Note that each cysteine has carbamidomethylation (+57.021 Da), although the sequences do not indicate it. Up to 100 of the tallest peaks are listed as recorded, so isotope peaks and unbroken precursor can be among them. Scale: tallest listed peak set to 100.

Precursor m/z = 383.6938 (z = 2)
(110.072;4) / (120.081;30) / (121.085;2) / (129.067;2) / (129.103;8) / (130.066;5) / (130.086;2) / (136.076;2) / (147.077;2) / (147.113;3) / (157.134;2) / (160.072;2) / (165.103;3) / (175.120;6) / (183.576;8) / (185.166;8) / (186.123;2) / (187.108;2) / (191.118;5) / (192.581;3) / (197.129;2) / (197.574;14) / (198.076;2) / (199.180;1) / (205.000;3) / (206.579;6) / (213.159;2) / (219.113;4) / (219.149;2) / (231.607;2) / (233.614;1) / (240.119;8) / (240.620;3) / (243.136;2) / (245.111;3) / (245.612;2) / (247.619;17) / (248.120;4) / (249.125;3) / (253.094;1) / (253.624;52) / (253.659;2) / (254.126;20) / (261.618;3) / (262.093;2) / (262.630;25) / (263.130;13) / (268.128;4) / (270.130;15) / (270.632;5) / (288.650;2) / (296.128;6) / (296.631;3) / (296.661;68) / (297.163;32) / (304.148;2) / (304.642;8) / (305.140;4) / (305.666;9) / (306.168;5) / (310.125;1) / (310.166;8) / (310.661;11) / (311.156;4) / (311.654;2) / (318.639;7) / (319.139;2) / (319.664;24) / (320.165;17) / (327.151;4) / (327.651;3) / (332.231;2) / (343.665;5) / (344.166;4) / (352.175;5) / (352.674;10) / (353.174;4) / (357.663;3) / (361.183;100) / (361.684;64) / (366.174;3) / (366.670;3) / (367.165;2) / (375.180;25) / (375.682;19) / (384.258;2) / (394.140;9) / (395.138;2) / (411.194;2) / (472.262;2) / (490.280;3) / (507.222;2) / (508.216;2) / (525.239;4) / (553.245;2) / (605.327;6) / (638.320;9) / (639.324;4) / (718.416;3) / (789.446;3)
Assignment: unassigned

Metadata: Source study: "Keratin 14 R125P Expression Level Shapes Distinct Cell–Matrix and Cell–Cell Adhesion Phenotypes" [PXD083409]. The sample originates from Homo sapiens. Sample details: material: integrin adhesion complexes from keratinocytes; time: 72 h culture; extract: DTBP-crosslinked integrin adhesion complex isolation, in-gel trypsin digestion. Proteins were subjected to digestion with trypsin. Measurements were performed with Q Exactive HF as the instrument.